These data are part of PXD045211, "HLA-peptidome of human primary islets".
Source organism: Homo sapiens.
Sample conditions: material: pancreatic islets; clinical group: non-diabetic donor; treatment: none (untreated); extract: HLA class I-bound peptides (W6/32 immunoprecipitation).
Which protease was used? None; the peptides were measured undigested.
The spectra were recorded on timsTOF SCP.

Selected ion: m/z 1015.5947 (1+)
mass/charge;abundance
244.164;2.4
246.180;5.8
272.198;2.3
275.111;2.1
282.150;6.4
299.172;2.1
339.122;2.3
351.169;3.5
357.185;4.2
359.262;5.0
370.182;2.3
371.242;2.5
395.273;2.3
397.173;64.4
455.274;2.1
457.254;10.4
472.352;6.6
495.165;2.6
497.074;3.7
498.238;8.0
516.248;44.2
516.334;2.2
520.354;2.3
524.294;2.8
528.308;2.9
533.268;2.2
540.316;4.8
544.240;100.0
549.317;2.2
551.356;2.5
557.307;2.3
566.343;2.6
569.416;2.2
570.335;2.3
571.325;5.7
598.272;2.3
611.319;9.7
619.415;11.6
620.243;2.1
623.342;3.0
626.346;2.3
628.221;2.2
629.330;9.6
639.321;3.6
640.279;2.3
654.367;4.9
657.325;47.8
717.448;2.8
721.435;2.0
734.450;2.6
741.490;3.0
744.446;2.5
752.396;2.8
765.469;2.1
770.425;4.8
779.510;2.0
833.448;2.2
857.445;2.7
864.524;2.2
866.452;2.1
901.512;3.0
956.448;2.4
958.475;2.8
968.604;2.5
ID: (-17.03)-QLGDFLIKV
Posterior probability: 99%
Modified residues: cyclisation to pyroglutamate on the N-terminus
Molecular formula: C49H78N10O13
Monoisotopic mass: 1014.5750 Da
Precursor error: +12.2 ppm
Intensity explained: 68%
Bond coverage: 5 of 8
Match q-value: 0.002
From protein: Histidine--tRNA ligase, mitochondrial (HARS2, P49590)
Protein positions: 204-212
Organism: Homo sapiens
Stretches of unproven order: Q1-G3, K8-V9
Marked peaks:
m/z 246.180: y2
m/z 359.262: y3
m/z 472.352: y4
m/z 619.415: y5
m/z 734.450: y6
m/z 282.150: b3
m/z 397.173: b4
m/z 544.240: b5
m/z 657.325: b6
m/z 770.425: b7
m/z 639.321: b6-H2O
m/z 640.279: b6-NH3
m/z 752.396: b7-H2O
m/z 516.248: a5
m/z 629.330: a6